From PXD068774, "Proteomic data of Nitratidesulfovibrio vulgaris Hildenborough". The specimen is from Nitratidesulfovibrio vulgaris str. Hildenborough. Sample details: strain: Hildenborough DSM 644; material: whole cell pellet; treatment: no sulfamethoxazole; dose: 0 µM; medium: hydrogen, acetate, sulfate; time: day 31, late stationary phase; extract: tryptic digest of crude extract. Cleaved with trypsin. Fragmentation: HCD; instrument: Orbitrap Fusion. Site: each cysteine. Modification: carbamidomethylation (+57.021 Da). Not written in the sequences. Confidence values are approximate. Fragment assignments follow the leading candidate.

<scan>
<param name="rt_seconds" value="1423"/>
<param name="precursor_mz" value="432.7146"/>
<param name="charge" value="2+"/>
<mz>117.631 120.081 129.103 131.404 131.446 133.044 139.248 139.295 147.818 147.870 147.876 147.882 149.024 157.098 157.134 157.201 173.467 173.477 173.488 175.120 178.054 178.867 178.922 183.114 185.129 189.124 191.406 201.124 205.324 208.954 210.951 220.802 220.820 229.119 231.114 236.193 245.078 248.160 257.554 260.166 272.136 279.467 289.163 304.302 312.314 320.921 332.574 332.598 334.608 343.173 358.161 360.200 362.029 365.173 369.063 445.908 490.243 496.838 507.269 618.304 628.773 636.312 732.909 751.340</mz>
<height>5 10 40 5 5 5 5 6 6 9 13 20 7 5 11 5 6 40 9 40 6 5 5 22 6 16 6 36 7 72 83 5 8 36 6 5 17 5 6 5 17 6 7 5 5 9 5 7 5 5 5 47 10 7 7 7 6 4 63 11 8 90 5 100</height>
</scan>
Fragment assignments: {"175.120": "y1", "289.163": "y2", "360.200": "y3", "507.269": "y4", "636.312": "y5", "751.340": "y6", "229.119": "b2", "358.161": "b3", "272.136": "y2-NH3", "343.173": "y3-NH3", "490.243": "y4-NH3", "618.304": "y5-H2O", "201.124": "a2", "245.078": "internal DE", "120.081": "Imm-F"}
Assignment: LDEFANR
Certainty: 0.99
PTMs: none | Formula: C37H57N11O13 | Calculated monoisotopic mass: 863.4137 Da | Share of listed intensity explained: 47% | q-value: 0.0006 | From protein: Fructose-1,6-bisphosphatase class 1 (fbp, Q72AZ9) | Position in protein: 67-73 | Order not fixed by the main ion series: none